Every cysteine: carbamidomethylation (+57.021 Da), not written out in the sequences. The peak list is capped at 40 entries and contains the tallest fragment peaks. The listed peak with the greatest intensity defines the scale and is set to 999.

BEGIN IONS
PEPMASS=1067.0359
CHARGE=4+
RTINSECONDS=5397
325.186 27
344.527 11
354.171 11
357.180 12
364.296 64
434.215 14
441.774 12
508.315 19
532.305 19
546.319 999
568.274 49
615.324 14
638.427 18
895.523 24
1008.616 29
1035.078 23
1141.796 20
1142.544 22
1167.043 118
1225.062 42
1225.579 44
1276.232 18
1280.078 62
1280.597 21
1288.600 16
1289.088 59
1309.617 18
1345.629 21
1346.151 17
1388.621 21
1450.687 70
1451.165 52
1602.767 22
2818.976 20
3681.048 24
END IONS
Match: QILLGIQELLNEPNIQDPAQAEAYTIYCQNRVEYEK at M+1 (50%); QILLGIQELLNEPNIQ[Deamidated]DPAQAEAYTIYCQNRVEYEK (15%); QILLGIQELLNEPNIQDPAQ[Deamidated]AEAYTIYCQNRVEYEK (15%)
Protein: SUMO-conjugating enzyme UBC9 (UBE2I, P63279); Organism: Homo sapiens
Identified fragments (first sequence): 1225.579: y9, 1388.621: y10, 1602.767: y12, 1167.043: y19 2+, 1288.600: y21 2+, 1450.687: y24 2+, 638.427: b6, 895.523: b8, 1008.616: b9, 1280.078: y21-NH3 2+, 508.315: b5-NH3, 325.186: internal PNI, 357.180: internal LNE, 568.274: internal PNIQD

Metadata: Species: Homo sapiens. Sample conditions: strain: U2OS; treatment: hydroxyurea; time: 24 h; extract: His10-SUMO-2 conjugate purification (denaturing). Protease: trypsin. The experiment used HCD for fragmentation.